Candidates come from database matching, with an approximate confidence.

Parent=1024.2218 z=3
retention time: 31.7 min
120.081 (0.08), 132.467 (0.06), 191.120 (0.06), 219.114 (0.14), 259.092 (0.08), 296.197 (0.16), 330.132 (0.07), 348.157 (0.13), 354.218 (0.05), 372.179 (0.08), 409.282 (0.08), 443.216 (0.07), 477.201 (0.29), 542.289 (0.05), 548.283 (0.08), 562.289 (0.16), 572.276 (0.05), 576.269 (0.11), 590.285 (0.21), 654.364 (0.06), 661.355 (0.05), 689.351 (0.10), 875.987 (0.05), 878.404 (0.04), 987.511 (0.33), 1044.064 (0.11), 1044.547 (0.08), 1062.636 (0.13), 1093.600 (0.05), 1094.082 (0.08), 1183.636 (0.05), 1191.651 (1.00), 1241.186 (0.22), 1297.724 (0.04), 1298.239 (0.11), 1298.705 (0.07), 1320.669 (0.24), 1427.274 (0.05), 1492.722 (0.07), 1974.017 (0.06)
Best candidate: FAEEIVPVVIPQKKGDPVVFSQDEFPR
Conf.: 0.90
Could also be: nothing close
Mods: none
Formula: C143H220N34O41
Calculated mass: 3069.6175 Da
Precursor mass error: +8.5 ppm
Explained intensity: 84%
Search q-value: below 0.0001
Neutral mass: 3069.644 Da
Explained peaks:
120.08  F immonium
191.12  a2
219.11  b2
259.09  int. EE
296.20  int. VPV
330.13  int. AEE
348.16  b3
354.22  int. PQK
372.18  int. EEI
409.28  int. IVPV
443.22  int. AEEI
477.20  b4
548.28  y4
562.29  a5
572.28  b5-H2O
590.29  b5
654.36  int. PQKKGD
661.36  a6
689.35  b6
875.99  b16++
878.40  y7
987.51  y17++
1044.06  y18++
1191.65  y21++
1241.19  y22++
1297.72  y23++
1320.67  y11
1492.72  y13
1974.02  y17

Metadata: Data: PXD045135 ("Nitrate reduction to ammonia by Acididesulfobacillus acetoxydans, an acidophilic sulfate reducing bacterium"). The sample was sourced from Acididesulfobacillus acetoxydans. Sample details: strain: DSM 29876; material: cells; medium: anoxic basal medium with glycerol and yeast extract; time: mid-exponential phase; treatment: nitrate as electron acceptor (20 mM nitrate). Cleavage enzyme: trypsin. Spectra were recorded on Orbitrap Exploris 480 using HCD fragmentation.